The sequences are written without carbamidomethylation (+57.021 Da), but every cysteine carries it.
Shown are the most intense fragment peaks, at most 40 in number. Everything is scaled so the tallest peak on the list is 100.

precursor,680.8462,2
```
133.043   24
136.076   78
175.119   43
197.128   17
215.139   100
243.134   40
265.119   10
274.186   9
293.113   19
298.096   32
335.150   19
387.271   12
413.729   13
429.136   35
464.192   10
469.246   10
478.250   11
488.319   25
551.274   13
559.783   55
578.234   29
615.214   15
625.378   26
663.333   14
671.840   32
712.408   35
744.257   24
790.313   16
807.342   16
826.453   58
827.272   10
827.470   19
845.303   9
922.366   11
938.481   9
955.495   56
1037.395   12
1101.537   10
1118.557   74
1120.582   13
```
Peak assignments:
- y(1), 175.119
- y(2), 274.186
- y(3), 387.271
- y(4), 488.319
- y(5), 625.378
- y(6), 712.408
- y(7), 826.453
- y(7)^2, 413.729
- y(8), 955.495
- y(8)^2, 478.250
- y(9), 1118.557
- y(9)^2, 559.783
- b(2), 243.134
- y(8)-H2O^2, 469.246
- y(9)-NH3, 1101.537
- y(9)-NH3^2, 551.274
- a(2), 215.139
- precursor-H2O^2, 671.840
- int(YE-CO), 265.119
- int(YE), 293.113
- immonium Y, 136.076
Assignment: EIYENSHTLVR
Assignment confidence: 99%
Formula: C59H93N17O20
Precursor mass error: -0.3 ppm
Explained intensity: 69%
Source protein: Complement component C9 (A0A8C4F532)
Protein positions: 272-282
Neutral mass: 1359.678 Da
Probably mixed in: CHMWETCDDQTNECR (3+), giving b(2) 298.096, y(2) 335.150, b(3) 429.136, y(3) 464.192, y(4) 578.234, b(4) 615.214, b(5) 744.257, y(6) 807.342, b(6) 845.303, y(7) 922.366, y(8) 1037.395

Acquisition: The sample was obtained from Dicentrarchus labrax. The digesting enzyme was trypsin. MS/MS acquired on Orbitrap Exploris 480.